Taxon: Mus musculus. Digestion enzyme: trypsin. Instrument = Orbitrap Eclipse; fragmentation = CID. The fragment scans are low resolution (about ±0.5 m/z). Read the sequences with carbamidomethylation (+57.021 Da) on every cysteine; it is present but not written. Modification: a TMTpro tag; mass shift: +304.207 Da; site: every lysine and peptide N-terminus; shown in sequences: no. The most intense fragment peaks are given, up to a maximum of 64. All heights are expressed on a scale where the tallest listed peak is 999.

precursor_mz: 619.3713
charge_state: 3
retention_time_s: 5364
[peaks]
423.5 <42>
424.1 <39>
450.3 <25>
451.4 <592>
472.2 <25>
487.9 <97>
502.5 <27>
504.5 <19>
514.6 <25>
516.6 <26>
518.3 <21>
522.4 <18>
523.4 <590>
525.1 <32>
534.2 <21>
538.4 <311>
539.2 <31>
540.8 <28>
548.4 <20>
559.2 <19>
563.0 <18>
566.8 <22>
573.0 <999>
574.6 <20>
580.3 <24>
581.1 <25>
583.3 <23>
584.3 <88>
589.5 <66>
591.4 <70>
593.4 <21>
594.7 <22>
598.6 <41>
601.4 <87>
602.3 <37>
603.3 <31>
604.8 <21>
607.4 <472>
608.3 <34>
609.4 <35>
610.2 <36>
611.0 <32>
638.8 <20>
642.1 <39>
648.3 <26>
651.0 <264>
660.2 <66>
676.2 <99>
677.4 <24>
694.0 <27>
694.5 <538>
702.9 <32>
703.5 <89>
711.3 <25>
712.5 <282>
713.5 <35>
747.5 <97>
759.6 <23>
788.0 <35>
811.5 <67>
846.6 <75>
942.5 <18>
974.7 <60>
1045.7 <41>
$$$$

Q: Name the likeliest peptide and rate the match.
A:
#1 SELIVQAVSSSK (prob. 0.99)

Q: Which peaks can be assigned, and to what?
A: y1 (451.4), b6^2+ (487.9), b7^2+ (523.4), y2 (538.4), b8^2+ (573.0), b9-18^2+ or y3-18 (607.4), b10-18^2+ (651.0), b11-18^2+ (694.5), b11^2+ (703.5), y4 (712.5), y4 iso1 (713.5), b4 (747.5), y5 (811.5), b5 (846.6), b6 (974.7), b7 (1045.7)

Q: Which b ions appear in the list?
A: b4, b5, b6, b7, b8 and b11.

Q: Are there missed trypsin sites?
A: Missed sites: 0.

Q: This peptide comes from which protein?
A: Histone H1.1 (H1-1, P43275), residues 43 to 54.

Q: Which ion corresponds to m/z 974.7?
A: The peak at m/z 974.7 is assigned to b6, which represents the first 6 residues (SELIVQ), charge 1+.